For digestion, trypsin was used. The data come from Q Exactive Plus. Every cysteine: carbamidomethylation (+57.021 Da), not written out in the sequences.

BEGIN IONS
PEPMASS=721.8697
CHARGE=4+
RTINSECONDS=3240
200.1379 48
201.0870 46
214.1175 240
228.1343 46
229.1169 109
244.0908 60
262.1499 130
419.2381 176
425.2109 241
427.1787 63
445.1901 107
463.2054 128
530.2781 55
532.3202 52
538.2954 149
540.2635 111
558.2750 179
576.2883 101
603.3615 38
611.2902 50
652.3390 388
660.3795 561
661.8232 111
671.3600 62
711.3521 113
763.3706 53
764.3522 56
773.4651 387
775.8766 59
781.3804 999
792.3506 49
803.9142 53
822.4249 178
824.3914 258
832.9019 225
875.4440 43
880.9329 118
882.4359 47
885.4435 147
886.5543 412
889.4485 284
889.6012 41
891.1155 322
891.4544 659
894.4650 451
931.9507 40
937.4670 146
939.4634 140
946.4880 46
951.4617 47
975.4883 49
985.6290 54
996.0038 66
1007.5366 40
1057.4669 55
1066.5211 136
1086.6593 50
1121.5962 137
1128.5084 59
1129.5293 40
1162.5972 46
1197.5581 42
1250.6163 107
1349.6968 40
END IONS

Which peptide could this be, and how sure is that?
NVPGGHNLFVQDKEVENLIENLYSR
Match confidence: confident
Other candidates: nothing close

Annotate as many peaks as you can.
b(2)	214.1175
y(2)	262.1499
b(5)	425.2109
PGGHN internal	463.2054
y(4)	538.2954
PGGHNL internal	576.2883
y(5)	652.3390
y(6)-H2O	763.3706
y(6)-NH3	764.3522
y(6)	781.3804
y(13)^2	803.9142
b(16)^2	882.4359
y(23)^3	891.1155
y(23)^3 13C	891.4544
y(7)	894.4650
b(17)^2	939.4634
b(18)^2	996.0038
y(8)	1007.5366
y(9)	1121.5962
y(11)	1349.6968
Probably mixed in: LVQLDSAIQMELWQEAYK [z=3] - y(6) 824.3914, y(7) 937.4670, y(8) 1066.5211, y(9) 1197.5581